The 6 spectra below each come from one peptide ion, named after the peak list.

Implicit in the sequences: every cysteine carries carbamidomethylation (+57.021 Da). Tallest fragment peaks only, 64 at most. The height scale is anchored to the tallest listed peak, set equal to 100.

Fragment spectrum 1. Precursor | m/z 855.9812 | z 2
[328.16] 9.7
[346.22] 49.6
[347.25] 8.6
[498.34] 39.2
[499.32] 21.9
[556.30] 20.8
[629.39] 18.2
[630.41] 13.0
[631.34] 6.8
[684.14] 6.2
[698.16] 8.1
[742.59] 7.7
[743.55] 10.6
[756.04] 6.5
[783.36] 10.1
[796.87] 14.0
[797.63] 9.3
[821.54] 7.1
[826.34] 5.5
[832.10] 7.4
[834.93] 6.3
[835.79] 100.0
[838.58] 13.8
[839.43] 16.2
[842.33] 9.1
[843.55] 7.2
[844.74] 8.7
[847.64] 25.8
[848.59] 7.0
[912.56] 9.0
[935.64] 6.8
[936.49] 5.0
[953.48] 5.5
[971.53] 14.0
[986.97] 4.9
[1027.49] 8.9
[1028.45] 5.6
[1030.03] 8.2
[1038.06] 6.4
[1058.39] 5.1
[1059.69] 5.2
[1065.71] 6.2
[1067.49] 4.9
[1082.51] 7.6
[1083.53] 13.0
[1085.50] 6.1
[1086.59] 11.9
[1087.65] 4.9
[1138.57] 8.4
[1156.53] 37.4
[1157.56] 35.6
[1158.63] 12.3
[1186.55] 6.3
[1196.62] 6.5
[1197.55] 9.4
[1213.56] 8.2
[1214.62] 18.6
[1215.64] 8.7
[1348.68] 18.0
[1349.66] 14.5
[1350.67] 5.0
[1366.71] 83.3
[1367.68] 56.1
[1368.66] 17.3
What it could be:
1) ILQSIANENVMPIIR (99%)
Modified residues: none
Mass error: -1.2 ppm
Observed mass: 1709.948 Da
Explained peaks:
[328.16] 9.7 = none
[346.22] 49.6 = none
[347.25] 8.6 = none
[498.34] 39.2 = y4
[499.32] 21.9 = none
[556.30] 20.8 = none
[629.39] 18.2 = y5
[630.41] 13.0 = none
[631.34] 6.8 = none
[684.14] 6.2 = none
[698.16] 8.1 = none
[742.59] 7.7 = none
[743.55] 10.6 = none
[756.04] 6.5 = none
[783.36] 10.1 = none
[796.87] 14.0 = none
[797.63] 9.3 = none
[821.54] 7.1 = none
[826.34] 5.5 = none
[832.10] 7.4 = none
[834.93] 6.3 = none
[835.79] 100.0 = none
[838.58] 13.8 = none
[839.43] 16.2 = none
[842.33] 9.1 = y7
[843.55] 7.2 = none
[844.74] 8.7 = none
[847.64] 25.8 = none
[848.59] 7.0 = none
[912.56] 9.0 = none
[935.64] 6.8 = none
[936.49] 5.0 = none
[953.48] 5.5 = y8-H2O
[971.53] 14.0 = y8
[986.97] 4.9 = none
[1027.49] 8.9 = none
[1028.45] 5.6 = none
[1030.03] 8.2 = none
[1038.06] 6.4 = none
[1058.39] 5.1 = none
[1059.69] 5.2 = none
[1065.71] 6.2 = b10-NH3
[1067.49] 4.9 = y9-H2O
[1082.51] 7.6 = b10
[1083.53] 13.0 = none
[1085.50] 6.1 = y9
[1086.59] 11.9 = none
[1087.65] 4.9 = none
[1138.57] 8.4 = y10-H2O
[1156.53] 37.4 = y10
[1157.56] 35.6 = none
[1158.63] 12.3 = none
[1186.55] 6.3 = none
[1196.62] 6.5 = b11-NH3
[1197.55] 9.4 = none
[1213.56] 8.2 = b11
[1214.62] 18.6 = none
[1215.64] 8.7 = none
[1348.68] 18.0 = none
[1349.66] 14.5 = none
[1350.67] 5.0 = none
[1366.71] 83.3 = none
[1367.68] 56.1 = none
[1368.66] 17.3 = none

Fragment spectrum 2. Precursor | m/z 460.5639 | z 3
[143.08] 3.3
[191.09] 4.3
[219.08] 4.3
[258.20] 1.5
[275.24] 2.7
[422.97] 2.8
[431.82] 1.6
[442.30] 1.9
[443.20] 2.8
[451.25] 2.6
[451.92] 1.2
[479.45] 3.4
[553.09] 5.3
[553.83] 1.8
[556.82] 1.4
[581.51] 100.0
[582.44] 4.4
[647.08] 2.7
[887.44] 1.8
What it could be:
1) SMGFIGHFLDQK (90%)
Modified residues: none
Mass error: -0.4 ppm
Observed mass: 1378.670 Da
Explained peaks:
[143.08] 3.3 = none
[191.09] 4.3 = a2
[219.08] 4.3 = b2
[258.20] 1.5 = none
[275.24] 2.7 = y2
[422.97] 2.8 = none
[431.82] 1.6 = none
[442.30] 1.9 = none
[443.20] 2.8 = none
[451.25] 2.6 = none
[451.92] 1.2 = none
[479.45] 3.4 = y8++
[553.09] 5.3 = none
[553.83] 1.8 = none
[556.82] 1.4 = none
[581.51] 100.0 = y10++
[582.44] 4.4 = none
[647.08] 2.7 = y11++
[887.44] 1.8 = none

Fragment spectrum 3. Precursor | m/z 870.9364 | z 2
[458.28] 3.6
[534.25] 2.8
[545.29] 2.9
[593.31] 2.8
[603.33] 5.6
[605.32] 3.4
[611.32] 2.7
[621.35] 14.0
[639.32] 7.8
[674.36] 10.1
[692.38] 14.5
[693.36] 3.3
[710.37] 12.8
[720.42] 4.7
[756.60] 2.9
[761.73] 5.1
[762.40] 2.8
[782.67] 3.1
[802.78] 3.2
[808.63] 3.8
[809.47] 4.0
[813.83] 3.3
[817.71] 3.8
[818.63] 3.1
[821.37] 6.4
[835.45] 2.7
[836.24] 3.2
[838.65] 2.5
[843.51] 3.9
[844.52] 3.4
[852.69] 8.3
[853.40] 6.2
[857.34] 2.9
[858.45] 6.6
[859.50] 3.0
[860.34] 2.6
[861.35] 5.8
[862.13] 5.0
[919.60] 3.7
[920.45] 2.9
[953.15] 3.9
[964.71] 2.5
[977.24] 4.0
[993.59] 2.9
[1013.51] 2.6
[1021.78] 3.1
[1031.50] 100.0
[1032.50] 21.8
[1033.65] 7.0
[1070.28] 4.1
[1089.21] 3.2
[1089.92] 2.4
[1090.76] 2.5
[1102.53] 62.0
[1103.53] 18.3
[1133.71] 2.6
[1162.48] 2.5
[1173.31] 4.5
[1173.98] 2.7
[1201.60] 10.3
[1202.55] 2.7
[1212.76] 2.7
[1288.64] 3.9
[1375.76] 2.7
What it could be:
1) AFFSSVAPLTSDELEK (99%)
Modified residues: none
Mass error: -2.0 ppm
Observed mass: 1739.858 Da
Explained peaks:
[458.28] 3.6 = none
[534.25] 2.8 = none
[545.29] 2.9 = none
[593.31] 2.8 = none
[603.33] 5.6 = none
[605.32] 3.4 = none
[611.32] 2.7 = a6
[621.35] 14.0 = b6-H2O
[639.32] 7.8 = b6
[674.36] 10.1 = none
[692.38] 14.5 = b7-H2O
[693.36] 3.3 = b7-H2O iso1
[710.37] 12.8 = b7
[720.42] 4.7 = y6
[756.60] 2.9 = none
[761.73] 5.1 = none
[762.40] 2.8 = none
[782.67] 3.1 = none
[802.78] 3.2 = none
[808.63] 3.8 = none
[809.47] 4.0 = none
[813.83] 3.3 = none
[817.71] 3.8 = none
[818.63] 3.1 = none
[821.37] 6.4 = y7
[835.45] 2.7 = none
[836.24] 3.2 = none
[838.65] 2.5 = none
[843.51] 3.9 = none
[844.52] 3.4 = none
[852.69] 8.3 = none
[853.40] 6.2 = none
[857.34] 2.9 = none
[858.45] 6.6 = none
[859.50] 3.0 = none
[860.34] 2.6 = none
[861.35] 5.8 = none
[862.13] 5.0 = none
[919.60] 3.7 = none
[920.45] 2.9 = none
[953.15] 3.9 = none
[964.71] 2.5 = none
[977.24] 4.0 = none
[993.59] 2.9 = none
[1013.51] 2.6 = y9-H2O
[1021.78] 3.1 = none
[1031.50] 100.0 = y9
[1032.50] 21.8 = y9 iso1
[1033.65] 7.0 = none
[1070.28] 4.1 = none
[1089.21] 3.2 = none
[1089.92] 2.4 = none
[1090.76] 2.5 = none
[1102.53] 62.0 = y10
[1103.53] 18.3 = y10 iso1
[1133.71] 2.6 = none
[1162.48] 2.5 = none
[1173.31] 4.5 = none
[1173.98] 2.7 = none
[1201.60] 10.3 = y11
[1202.55] 2.7 = y11 iso1
[1212.76] 2.7 = none
[1288.64] 3.9 = y12
[1375.76] 2.7 = y13

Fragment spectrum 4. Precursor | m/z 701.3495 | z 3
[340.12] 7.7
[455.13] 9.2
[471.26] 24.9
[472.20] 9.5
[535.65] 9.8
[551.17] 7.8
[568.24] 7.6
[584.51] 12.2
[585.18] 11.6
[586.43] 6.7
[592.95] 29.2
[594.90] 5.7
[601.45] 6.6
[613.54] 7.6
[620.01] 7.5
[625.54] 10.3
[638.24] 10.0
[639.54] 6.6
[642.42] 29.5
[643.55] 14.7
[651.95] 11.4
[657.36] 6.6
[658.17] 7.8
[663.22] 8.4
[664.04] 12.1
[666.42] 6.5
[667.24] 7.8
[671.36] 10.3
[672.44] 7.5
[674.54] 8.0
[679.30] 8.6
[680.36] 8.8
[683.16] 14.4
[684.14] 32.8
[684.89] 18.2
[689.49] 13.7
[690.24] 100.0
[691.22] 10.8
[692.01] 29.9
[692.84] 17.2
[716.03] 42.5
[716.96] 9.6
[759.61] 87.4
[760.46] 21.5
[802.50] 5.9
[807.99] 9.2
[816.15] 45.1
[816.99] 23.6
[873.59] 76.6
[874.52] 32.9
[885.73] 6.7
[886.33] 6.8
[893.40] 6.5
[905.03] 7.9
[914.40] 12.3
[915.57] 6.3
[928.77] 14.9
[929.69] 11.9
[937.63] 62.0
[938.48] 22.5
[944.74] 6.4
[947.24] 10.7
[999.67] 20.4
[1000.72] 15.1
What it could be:
1) NNQDLSFVNRPDIVNNDK (99%)
Modified residues: none
Mass error: +3.7 ppm
Protein match: Ig-like domain-containing protein (A0A8W8LEB2)
Observed mass: 2101.027 Da
Explained peaks:
[340.12] 7.7 = b3-NH3
[455.13] 9.2 = b4-NH3
[471.26] 24.9 = none
[472.20] 9.5 = none
[535.65] 9.8 = y9++
[551.17] 7.8 = none
[568.24] 7.6 = b5-NH3
[584.51] 12.2 = none
[585.18] 11.6 = b5
[586.43] 6.7 = none
[592.95] 29.2 = y10++
[594.90] 5.7 = b10++
[601.45] 6.6 = none
[613.54] 7.6 = none
[620.01] 7.5 = none
[625.54] 10.3 = y16+++
[638.24] 10.0 = none
[639.54] 6.6 = none
[642.42] 29.5 = y11++
[643.55] 14.7 = none
[651.95] 11.4 = none
[657.36] 6.6 = none
[658.17] 7.8 = none
[663.22] 8.4 = none
[664.04] 12.1 = none
[666.42] 6.5 = none
[667.24] 7.8 = none
[671.36] 10.3 = none
[672.44] 7.5 = none
[674.54] 8.0 = none
[679.30] 8.6 = none
[680.36] 8.8 = none
[683.16] 14.4 = none
[684.14] 32.8 = none
[684.89] 18.2 = none
[689.49] 13.7 = none
[690.24] 100.0 = none
[691.22] 10.8 = none
[692.01] 29.9 = b12-H2O++
[692.84] 17.2 = none
[716.03] 42.5 = y12++
[716.96] 9.6 = none
[759.61] 87.4 = y13++
[760.46] 21.5 = none
[802.50] 5.9 = none
[807.99] 9.2 = none
[816.15] 45.1 = y14++
[816.99] 23.6 = none
[873.59] 76.6 = y15++
[874.52] 32.9 = none
[885.73] 6.7 = none
[886.33] 6.8 = none
[893.40] 6.5 = none
[905.03] 7.9 = none
[914.40] 12.3 = y8
[915.57] 6.3 = y8 iso1
[928.77] 14.9 = none
[929.69] 11.9 = none
[937.63] 62.0 = y16++
[938.48] 22.5 = none
[944.74] 6.4 = none
[947.24] 10.7 = none
[999.67] 20.4 = none
[1000.72] 15.1 = none

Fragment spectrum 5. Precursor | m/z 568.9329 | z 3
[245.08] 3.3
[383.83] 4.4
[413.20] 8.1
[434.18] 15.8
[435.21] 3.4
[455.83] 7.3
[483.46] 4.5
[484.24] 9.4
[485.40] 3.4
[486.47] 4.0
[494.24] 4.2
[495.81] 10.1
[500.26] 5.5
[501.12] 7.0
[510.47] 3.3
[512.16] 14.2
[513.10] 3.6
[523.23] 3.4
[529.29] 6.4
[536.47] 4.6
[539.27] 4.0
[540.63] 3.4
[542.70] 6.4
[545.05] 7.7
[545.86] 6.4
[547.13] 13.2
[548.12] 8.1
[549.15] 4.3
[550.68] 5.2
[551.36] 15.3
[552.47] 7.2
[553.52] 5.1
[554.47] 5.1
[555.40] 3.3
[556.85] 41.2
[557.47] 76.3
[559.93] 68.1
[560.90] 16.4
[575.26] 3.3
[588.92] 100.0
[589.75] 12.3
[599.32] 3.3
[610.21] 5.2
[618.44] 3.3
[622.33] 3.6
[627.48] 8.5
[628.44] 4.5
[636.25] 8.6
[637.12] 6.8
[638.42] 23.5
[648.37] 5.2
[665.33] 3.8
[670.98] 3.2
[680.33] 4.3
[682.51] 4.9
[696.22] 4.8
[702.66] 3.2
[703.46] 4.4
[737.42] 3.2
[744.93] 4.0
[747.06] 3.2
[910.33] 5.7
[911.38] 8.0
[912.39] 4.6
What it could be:
1) KSSFSGFNDSTLSDGR (90%)
Modified residues: none
Mass error: +1.0 ppm
Observed mass: 1703.777 Da
Explained peaks:
[245.08] 3.3 = none
[383.83] 4.4 = none
[413.20] 8.1 = none
[434.18] 15.8 = y4
[435.21] 3.4 = y4 iso1
[455.83] 7.3 = none
[483.46] 4.5 = none
[484.24] 9.4 = none
[485.40] 3.4 = none
[486.47] 4.0 = none
[494.24] 4.2 = none
[495.81] 10.1 = none
[500.26] 5.5 = none
[501.12] 7.0 = none
[510.47] 3.3 = none
[512.16] 14.2 = none
[513.10] 3.6 = none
[523.23] 3.4 = none
[529.29] 6.4 = none
[536.47] 4.6 = none
[539.27] 4.0 = none
[540.63] 3.4 = none
[542.70] 6.4 = none
[545.05] 7.7 = none
[545.86] 6.4 = none
[547.13] 13.2 = y5
[548.12] 8.1 = none
[549.15] 4.3 = none
[550.68] 5.2 = none
[551.36] 15.3 = none
[552.47] 7.2 = none
[553.52] 5.1 = none
[554.47] 5.1 = none
[555.40] 3.3 = none
[556.85] 41.2 = none
[557.47] 76.3 = none
[559.93] 68.1 = none
[560.90] 16.4 = none
[575.26] 3.3 = none
[588.92] 100.0 = none
[589.75] 12.3 = none
[599.32] 3.3 = none
[610.21] 5.2 = none
[618.44] 3.3 = none
[622.33] 3.6 = none
[627.48] 8.5 = b12-H2O++
[628.44] 4.5 = none
[636.25] 8.6 = b12++
[637.12] 6.8 = none
[638.42] 23.5 = none
[648.37] 5.2 = y6
[665.33] 3.8 = none
[670.98] 3.2 = none
[680.33] 4.3 = none
[682.51] 4.9 = none
[696.22] 4.8 = none
[702.66] 3.2 = none
[703.46] 4.4 = none
[737.42] 3.2 = none
[744.93] 4.0 = none
[747.06] 3.2 = none
[910.33] 5.7 = none
[911.38] 8.0 = none
[912.39] 4.6 = none

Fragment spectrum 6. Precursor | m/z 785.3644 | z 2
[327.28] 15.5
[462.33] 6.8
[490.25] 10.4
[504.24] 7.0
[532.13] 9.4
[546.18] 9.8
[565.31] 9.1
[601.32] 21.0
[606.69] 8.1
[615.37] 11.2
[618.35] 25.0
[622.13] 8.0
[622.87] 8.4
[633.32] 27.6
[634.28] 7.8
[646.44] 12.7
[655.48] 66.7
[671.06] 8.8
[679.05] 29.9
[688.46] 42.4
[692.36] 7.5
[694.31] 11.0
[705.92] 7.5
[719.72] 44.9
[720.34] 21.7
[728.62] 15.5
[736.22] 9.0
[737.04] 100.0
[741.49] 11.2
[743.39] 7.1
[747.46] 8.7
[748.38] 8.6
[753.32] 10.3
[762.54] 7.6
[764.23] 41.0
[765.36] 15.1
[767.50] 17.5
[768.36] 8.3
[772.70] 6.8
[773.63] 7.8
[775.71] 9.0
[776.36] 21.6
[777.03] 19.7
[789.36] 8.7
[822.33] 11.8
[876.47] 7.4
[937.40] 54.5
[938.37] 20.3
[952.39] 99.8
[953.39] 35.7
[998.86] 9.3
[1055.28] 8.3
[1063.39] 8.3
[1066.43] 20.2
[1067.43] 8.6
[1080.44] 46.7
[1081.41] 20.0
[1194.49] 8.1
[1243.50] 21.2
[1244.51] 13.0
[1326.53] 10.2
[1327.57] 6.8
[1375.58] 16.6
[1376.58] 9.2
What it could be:
1) VNLYQYPCCQPK (99%)
Modified residues: only the fixed ones
Mass error: +1.7 ppm
Protein match: Echinoderm microtubule-associated protein-like 1 (CGI_10005339, K1PWP8)
Observed mass: 1568.714 Da
Explained peaks:
[327.28] 15.5 = b3
[462.33] 6.8 = a4
[490.25] 10.4 = b4
[504.24] 7.0 = none
[532.13] 9.4 = y4
[546.18] 9.8 = none
[565.31] 9.1 = none
[601.32] 21.0 = b5-NH3
[606.69] 8.1 = none
[615.37] 11.2 = none
[618.35] 25.0 = b5
[622.13] 8.0 = y9++
[622.87] 8.4 = none
[633.32] 27.6 = none
[634.28] 7.8 = none
[646.44] 12.7 = none
[655.48] 66.7 = none
[671.06] 8.8 = none
[679.05] 29.9 = y10++
[688.46] 42.4 = none
[692.36] 7.5 = y5
[694.31] 11.0 = none
[705.92] 7.5 = none
[719.72] 44.9 = none
[720.34] 21.7 = none
[728.62] 15.5 = none
[736.22] 9.0 = none
[737.04] 100.0 = none
[741.49] 11.2 = none
[743.39] 7.1 = none
[747.46] 8.7 = none
[748.38] 8.6 = none
[753.32] 10.3 = none
[762.54] 7.6 = none
[764.23] 41.0 = none
[765.36] 15.1 = none
[767.50] 17.5 = none
[768.36] 8.3 = none
[772.70] 6.8 = none
[773.63] 7.8 = none
[775.71] 9.0 = none
[776.36] 21.6 = precursor-H2O++
[777.03] 19.7 = none
[789.36] 8.7 = y6
[822.33] 11.8 = none
[876.47] 7.4 = none
[937.40] 54.5 = none
[938.37] 20.3 = none
[952.39] 99.8 = y7
[953.39] 35.7 = y7 iso1
[998.86] 9.3 = none
[1055.28] 8.3 = none
[1063.39] 8.3 = y8-NH3
[1066.43] 20.2 = none
[1067.43] 8.6 = none
[1080.44] 46.7 = y8
[1081.41] 20.0 = y8 iso1
[1194.49] 8.1 = none
[1243.50] 21.2 = y9
[1244.51] 13.0 = y9 iso1
[1326.53] 10.2 = b10
[1327.57] 6.8 = b10 iso1
[1375.58] 16.6 = none
[1376.58] 9.2 = none

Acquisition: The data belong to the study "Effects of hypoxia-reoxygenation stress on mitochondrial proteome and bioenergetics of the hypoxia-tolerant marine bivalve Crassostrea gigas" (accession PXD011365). The sample was taken from Magallana gigas. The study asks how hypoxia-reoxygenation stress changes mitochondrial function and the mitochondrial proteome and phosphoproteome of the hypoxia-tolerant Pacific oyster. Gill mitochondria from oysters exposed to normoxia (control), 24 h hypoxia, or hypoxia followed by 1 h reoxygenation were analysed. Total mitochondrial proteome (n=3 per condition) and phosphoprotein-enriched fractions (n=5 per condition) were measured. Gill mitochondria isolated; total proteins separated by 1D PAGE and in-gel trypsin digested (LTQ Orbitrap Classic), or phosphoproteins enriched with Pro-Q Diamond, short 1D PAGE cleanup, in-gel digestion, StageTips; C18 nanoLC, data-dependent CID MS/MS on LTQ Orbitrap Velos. Enzyme used for proteolysis: trypsin. The fragment scans are low resolution (about ±0.5 m/z).